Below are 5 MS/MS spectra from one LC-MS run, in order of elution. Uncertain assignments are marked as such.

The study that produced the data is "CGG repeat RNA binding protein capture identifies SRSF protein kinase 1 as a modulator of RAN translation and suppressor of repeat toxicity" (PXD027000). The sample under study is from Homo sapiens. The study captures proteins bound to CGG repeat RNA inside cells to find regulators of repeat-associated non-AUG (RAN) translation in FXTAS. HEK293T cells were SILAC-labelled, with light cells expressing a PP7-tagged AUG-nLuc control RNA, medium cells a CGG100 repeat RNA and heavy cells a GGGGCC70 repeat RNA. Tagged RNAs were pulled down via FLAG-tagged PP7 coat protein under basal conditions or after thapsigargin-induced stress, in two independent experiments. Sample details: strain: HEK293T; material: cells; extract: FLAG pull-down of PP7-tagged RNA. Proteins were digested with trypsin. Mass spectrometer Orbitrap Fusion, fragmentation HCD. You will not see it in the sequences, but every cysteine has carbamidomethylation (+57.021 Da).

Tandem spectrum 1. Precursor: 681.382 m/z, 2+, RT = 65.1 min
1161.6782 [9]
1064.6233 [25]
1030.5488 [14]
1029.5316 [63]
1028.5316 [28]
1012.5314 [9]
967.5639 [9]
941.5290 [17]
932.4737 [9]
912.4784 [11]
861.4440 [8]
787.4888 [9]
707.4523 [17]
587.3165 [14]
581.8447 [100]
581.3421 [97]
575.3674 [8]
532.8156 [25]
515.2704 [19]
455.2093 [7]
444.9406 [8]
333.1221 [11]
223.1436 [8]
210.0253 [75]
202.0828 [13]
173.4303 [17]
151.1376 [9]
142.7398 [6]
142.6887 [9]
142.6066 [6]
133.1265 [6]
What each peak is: 581.8447 = y10++ M+1 | 581.3421 = y10++ | 1064.6233 = y9+ | 532.8156 = y9++ | 587.3165 = internal-PPMEK[Label:2H(4)] | 1161.6782 = y10+ | 151.1376 = y1+ | 967.5639 = y8+ | 575.3674 = y5+ | 133.1265 = y1-H2O+
Ranked matches:
1. EAPPMEK[Label:2H(4)]PEVVK[Label:2H(4)] 85%
2. something else 15%
Modified residues: a SILAC label on K7 and a SILAC label on K12
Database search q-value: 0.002
Protein match: Small ribosomal subunit protein uS19 (RPS15, P62841)
Neutral mass: 1360.749 Da
Order not shown by the fragments: E1-A2, M5-K7, P8-V11

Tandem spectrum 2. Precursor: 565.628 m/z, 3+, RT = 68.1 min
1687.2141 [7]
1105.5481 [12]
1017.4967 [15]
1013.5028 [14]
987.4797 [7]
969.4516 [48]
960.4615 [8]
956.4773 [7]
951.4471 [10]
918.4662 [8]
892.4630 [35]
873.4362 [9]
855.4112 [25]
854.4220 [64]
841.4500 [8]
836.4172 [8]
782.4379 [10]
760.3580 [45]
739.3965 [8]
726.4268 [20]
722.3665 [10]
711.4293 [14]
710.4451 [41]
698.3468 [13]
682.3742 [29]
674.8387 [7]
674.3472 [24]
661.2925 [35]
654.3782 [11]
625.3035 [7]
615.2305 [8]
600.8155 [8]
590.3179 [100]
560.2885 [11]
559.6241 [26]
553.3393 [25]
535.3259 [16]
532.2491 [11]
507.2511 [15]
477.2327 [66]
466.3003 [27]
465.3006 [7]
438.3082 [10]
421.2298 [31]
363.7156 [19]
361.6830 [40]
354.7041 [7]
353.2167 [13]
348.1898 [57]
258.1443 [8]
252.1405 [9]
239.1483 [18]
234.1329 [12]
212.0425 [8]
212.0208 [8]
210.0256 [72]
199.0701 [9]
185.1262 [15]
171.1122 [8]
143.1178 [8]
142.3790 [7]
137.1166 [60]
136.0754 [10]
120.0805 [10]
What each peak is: 590.3179 = y4+ | 477.2327 = y3+ | 854.4220 = b8+ | 348.1898 = y2+ | 969.4516 = b9+ | 361.6830 = b7-NH3++ | 421.2298 = y6++ | 682.3742 = b6+ | 466.3003 = b4+ | 559.6241 = precursor-H2O+++ | 553.3393 = b5+ | 674.3472 = b12++ | 726.4268 = y5+ | 363.7156 = y5++ | 535.3259 = b5-H2O+ | 507.2511 = y8++ | 185.1262 = y1+ | 1013.5028 = y8+ | 353.2167 = b3+ | 1105.5481 = b10+ | 654.3782 = a6+ | 438.3082 = a4+ | 951.4471 = b9-H2O+ | 136.0754 = Imm-Y | 722.3665 = b7-NH3+ | 600.8155 = b11-H2O++ | 841.4500 = y6+ | 739.3965 = b7+ | 836.4172 = b8-H2O+ | 956.4773 = y7+
Ranked matches:
1. R[Label:13C(6)15N(4)]VSISEGDDK[Label:13C(6)15N(2)]IEYR[Label:13C(6)15N(4)] 99%
Modified residues: a heavy SILAC label on R1, a heavy SILAC label on K10 and a heavy SILAC label on R14
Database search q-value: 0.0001
Protein match: rRNA 2'-O-methyltransferase fibrillarin (FBL, P22087)
Neutral mass: 1693.862 Da
Order not shown by the fragments: R1-S3

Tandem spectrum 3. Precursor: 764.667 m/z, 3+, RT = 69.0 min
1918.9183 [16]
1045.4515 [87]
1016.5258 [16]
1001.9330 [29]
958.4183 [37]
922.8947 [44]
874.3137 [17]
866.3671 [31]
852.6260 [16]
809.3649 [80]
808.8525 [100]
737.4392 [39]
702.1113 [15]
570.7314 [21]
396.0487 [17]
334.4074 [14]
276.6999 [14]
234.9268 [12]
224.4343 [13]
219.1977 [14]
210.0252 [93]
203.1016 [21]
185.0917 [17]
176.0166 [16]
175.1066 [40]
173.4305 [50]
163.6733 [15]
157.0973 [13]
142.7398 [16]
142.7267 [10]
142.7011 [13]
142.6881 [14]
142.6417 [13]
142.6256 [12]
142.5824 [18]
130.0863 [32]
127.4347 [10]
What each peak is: 808.8525 = y12++ | 1045.4515 = y17++ | 922.8947 = y14++ | 175.1066 = a2+ | 958.4183 = y15++ | 1001.9330 = y16++ | 203.1016 = b2+ | 185.0917 = b2-H2O+
Ranked matches:
1. TTSSANNPNLMYQDECDR[Label:13C(6)15N(4)]R[Label:13C(6)15N(4)] 90%
Modified residues: a heavy SILAC label on R18 and a heavy SILAC label on R19
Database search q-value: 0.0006
Protein match: Probable ATP-dependent RNA helicase DDX17 (DDX17, Q92841)
Neutral mass: 2290.979 Da
Order not shown by the fragments: P8-R19

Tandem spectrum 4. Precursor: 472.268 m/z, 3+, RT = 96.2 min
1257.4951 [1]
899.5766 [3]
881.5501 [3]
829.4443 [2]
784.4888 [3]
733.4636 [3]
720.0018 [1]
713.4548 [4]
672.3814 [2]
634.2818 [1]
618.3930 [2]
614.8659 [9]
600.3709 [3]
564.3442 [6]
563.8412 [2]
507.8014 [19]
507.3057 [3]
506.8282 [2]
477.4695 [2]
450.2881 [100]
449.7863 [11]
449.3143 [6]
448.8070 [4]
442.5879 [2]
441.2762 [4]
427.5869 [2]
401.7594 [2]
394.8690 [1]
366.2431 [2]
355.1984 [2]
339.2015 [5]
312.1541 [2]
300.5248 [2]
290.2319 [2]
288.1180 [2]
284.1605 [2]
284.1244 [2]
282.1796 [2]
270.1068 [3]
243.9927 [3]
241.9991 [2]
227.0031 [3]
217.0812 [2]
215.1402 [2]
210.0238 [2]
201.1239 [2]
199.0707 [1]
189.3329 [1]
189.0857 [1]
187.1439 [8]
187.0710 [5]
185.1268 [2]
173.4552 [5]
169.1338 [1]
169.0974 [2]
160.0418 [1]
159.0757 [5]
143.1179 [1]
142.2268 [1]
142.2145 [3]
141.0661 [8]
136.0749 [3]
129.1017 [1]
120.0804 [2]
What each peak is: 450.2881 = y8++ | 507.8014 = y9++ | 614.8659 = y11++ | 187.1439 = internal-TL-CO | 564.3442 = y10++ | 187.0710 = b2+ | 339.2015 = y3+ | 159.0757 = a2+ | 899.5766 = y8+ | 270.1068 = b3-H2O+ | 185.1268 = y1+ | 288.1180 = b3+ | 282.1796 = internal-PAL | 672.3814 = y12++ | 217.0812 = internal-DT | 169.0974 = internal-PA | 618.3930 = y5+ | 215.1402 = internal-TL | 366.2431 = y6++ | 401.7594 = y7++ | 284.1244 = internal-DPA | 189.0857 = internal-DT-CO | 199.0707 = internal-DT-H2O
Ranked matches:
1. ADTLDPALLR[Label:13C(6)15N(4)]PGR[Label:13C(6)15N(4)] 99%
Modified residues: a heavy SILAC label on R10 and a heavy SILAC label on R13
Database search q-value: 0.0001
Protein match: 26S proteasome regulatory subunit 6B (PSMC4, P43686)
Neutral mass: 1413.782 Da
Order not shown by the fragments: L9-R10, P11-G12

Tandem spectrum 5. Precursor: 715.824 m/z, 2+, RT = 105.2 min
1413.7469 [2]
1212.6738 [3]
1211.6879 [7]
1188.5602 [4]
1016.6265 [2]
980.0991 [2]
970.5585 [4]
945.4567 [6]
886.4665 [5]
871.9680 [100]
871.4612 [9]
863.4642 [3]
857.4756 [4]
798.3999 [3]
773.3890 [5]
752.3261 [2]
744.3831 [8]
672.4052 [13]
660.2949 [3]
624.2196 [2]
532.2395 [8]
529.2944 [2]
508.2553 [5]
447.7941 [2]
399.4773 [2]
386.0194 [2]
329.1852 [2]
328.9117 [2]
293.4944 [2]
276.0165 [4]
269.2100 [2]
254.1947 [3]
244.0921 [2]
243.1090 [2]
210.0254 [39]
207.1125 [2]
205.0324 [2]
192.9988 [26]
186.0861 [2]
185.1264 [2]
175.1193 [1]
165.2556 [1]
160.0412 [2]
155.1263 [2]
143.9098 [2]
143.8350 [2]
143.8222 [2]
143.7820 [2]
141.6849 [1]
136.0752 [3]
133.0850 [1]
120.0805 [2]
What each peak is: 945.4567 = y7+ | 1188.5602 = y9+ | 798.3999 = y6+ | 254.1947 = y2+ | 243.1090 = b3+ | 155.1263 = y1+ | 120.0805 = Imm-F
Ranked matches:
1. GGQDQFNWEDVK[Label:13C(6)15N(2)] 60%
2. something else 40%
Neutral mass: 1429.633 Da